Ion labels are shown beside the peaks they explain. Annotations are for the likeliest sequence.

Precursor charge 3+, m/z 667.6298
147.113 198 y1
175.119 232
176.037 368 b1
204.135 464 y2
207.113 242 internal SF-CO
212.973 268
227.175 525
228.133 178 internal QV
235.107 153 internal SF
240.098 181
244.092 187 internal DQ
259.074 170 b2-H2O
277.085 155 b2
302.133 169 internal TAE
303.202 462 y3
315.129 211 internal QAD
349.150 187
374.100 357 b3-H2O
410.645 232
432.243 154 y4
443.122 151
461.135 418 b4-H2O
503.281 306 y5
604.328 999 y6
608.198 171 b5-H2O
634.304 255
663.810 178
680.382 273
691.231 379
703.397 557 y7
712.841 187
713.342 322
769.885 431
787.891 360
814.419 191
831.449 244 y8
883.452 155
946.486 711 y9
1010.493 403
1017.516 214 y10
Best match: [Formyl]-M[Oxidation]TDSFTEQADQVTAEVGK (confidence 90%)
PTMs: formylation on the N-terminus and oxidation on M1; Bonds covered: 12 of 17; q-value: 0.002; Protein: Dihydropteridine reductase (QDPR, Q3T0Z7); Protein positions: 54-71; Species: Bos taurus; Residues the ladder does not order: D3-Q8

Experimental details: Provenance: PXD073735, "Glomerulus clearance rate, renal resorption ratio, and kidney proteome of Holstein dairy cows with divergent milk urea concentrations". This sample is of Bos taurus origin. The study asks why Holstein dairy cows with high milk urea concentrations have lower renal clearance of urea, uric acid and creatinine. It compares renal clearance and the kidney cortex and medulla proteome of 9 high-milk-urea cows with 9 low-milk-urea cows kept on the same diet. Conditions of this sample: strain: German Holstein; material: kidney cortex and medulla; medium: total mixed ration, 15% crude protein. The proteins were cleaved with trypsin. MS used: Q Exactive HF.